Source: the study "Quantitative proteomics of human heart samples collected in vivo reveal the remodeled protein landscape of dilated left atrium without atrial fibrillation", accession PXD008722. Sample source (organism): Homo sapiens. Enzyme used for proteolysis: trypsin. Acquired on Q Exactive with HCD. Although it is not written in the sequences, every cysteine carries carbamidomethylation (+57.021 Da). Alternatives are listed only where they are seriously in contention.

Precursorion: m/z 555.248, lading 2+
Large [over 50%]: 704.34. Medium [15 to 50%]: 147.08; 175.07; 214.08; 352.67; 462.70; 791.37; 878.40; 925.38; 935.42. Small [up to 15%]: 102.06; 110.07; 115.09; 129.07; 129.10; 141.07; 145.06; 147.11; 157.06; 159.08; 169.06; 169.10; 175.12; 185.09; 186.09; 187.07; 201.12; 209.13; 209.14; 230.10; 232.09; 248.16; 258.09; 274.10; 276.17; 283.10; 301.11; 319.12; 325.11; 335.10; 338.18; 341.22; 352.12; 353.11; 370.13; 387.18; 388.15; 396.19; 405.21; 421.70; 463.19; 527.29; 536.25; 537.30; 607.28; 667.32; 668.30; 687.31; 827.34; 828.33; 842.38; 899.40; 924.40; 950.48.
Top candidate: SSGSSPAMETR, 0.99
Modifications: none; Elemental formula: C42H72N14O19S; Bonds covered: 9 of 10; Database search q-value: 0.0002; Taxon: Homo sapiens; Stretches of unproven order: none
Peak identities: y1 = 175.12 | y2 = 276.17 | y3 = 405.21 | y4 = 536.25 | y5 = 607.28 | y6 = 704.34 | y6(2+) = 352.67 | y7 = 791.37 | y7(2+) = 396.19 | y8 = 878.40 | y9 = 935.42 | b2 = 175.07 | b3 = 232.09 | b4 = 319.12 | y6-NH3 = 687.31 | y7-H2O(2+) = 387.18 | b2-H2O = 157.06 | b3-H2O = 214.08 | b4-H2O = 301.11 | b5-H2O = 388.15 | a2 = 147.08 | int SG = 145.06 | int PA = 169.10 | int SP = 185.09 | E immonium = 102.06